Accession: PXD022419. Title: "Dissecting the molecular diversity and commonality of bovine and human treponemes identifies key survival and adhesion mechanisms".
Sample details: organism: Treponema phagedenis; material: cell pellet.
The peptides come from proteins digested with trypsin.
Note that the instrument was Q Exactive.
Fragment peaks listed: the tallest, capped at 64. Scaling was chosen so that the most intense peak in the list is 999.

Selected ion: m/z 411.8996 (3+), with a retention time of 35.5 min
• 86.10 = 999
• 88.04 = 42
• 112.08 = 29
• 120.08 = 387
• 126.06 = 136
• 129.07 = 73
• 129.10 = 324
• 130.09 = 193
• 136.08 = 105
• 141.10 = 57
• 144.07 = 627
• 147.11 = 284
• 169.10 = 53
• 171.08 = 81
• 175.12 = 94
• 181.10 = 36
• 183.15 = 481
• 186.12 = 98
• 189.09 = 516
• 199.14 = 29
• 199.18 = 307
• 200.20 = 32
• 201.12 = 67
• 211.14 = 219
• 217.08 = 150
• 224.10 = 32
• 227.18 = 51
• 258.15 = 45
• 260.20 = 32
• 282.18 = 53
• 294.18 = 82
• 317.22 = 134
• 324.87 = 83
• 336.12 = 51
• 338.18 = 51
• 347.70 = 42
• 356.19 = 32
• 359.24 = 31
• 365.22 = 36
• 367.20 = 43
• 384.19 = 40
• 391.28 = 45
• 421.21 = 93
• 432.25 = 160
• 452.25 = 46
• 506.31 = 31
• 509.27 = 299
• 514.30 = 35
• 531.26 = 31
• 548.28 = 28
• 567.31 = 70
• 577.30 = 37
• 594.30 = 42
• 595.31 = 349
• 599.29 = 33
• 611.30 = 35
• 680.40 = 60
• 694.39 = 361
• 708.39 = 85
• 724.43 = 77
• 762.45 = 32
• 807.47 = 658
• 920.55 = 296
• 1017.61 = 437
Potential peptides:
1. DTPLIK[+57.0215]GSAFK [45%]
2. DTPIIK[+57.0215]GSAFK [45%]
Observed mass: 1232.677 Da
Peak annotations under the best match: y1 147.11, y2 294.18, y3 365.22, y4 452.25, y5 509.27, y6 694.39, y6(2+) 347.70, y7 807.47, y8 920.55, y9 1017.61, b2 217.08, y1-H2O 129.10, y1-NH3 130.09, b6-NH3 708.39, a1 88.04, a2 189.09, int PL-CO 183.15, int LI-CO 199.18, int PL 211.14, int LI 227.18, imm. L/I 86.10, imm. F 120.08